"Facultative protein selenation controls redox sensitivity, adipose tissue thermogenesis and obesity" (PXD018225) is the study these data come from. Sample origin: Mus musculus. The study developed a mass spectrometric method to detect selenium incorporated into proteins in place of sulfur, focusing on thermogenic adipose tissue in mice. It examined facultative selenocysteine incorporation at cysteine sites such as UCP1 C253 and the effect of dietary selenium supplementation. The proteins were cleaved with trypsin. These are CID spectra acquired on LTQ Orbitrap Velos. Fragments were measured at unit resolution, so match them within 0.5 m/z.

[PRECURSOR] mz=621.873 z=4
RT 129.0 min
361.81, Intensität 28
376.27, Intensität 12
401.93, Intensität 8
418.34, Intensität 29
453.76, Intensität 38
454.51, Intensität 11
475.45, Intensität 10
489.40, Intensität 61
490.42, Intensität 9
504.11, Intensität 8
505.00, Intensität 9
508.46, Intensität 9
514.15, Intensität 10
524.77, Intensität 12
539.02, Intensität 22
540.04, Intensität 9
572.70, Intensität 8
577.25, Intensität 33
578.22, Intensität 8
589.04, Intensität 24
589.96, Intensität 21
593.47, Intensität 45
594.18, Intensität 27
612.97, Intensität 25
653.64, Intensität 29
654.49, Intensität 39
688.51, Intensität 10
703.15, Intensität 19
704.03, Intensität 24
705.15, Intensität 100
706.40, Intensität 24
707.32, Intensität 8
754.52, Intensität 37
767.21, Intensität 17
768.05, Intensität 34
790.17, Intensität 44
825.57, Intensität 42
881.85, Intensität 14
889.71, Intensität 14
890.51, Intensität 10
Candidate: [+229.1629]-LIHELAAVYTEAIADIK[+229.1629]R
Confidence: 0.90
Mods: a TMT 6/10/11-plex tag on the N-terminus and a TMT 6/10/11-plex tag on K17 | Monoisotopic mass: 2483.4517 Da | Bonds covered: 7 of 17 | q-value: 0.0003 | Source protein: Symplekin (Sympk, Q80X82)
Annotation: 508.46 is y7++ | 705.15 is y10++ | 754.52 is y11++ | 790.17 is y12++ | 825.57 is y13++ | 593.47 is b3+ | 361.81 is b4++ | 418.34 is b5++ | 453.76 is b6++ | 489.40 is b7++ | 539.02 is b8++